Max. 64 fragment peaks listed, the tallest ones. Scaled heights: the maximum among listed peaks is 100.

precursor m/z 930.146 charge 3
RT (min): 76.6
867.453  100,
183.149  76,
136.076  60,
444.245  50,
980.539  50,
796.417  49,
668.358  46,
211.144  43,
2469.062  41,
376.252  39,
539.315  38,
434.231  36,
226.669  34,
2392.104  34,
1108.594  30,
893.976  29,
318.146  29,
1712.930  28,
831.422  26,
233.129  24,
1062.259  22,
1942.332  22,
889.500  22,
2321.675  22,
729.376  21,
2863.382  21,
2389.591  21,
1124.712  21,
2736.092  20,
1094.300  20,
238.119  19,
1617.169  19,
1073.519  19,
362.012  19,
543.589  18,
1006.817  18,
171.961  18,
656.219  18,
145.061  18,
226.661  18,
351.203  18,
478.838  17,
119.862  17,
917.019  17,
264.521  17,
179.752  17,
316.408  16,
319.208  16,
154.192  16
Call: [+304.2071]-AYEQALQYSPYGSTLPASLPLGSA 0.90
Formula: C121[13C]7H195N27[15N]2O40
Calculated monoisotopic mass: 2787.4292 Da
Intensity explained: 35%
Bonds covered: 8 of 23
Source protein: Hepatocyte nuclear factor 3-alpha (FOXA1, P55317)
Location: 419-442
Neutral mass: 2787.416 Da
Termini: one end was not made by the enzyme
Order taken from the database: Y8-L19, P20-A24
Interpreted peaks: 136.076 Y immonium, 318.146 internal PYG, 376.252 b1, 444.245 y5, 539.315 b2, 668.358 b3, 796.417 b4, 867.453 b5, 980.539 b6, 1108.594 b7

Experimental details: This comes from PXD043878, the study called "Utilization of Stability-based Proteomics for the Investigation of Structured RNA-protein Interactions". The sample was taken from Homo sapiens. Recorded for this sample: strain: LNCaP; material: nuclear lysate. Digestion was done with trypsin. Acquired on Orbitrap Exploris 480 with HCD.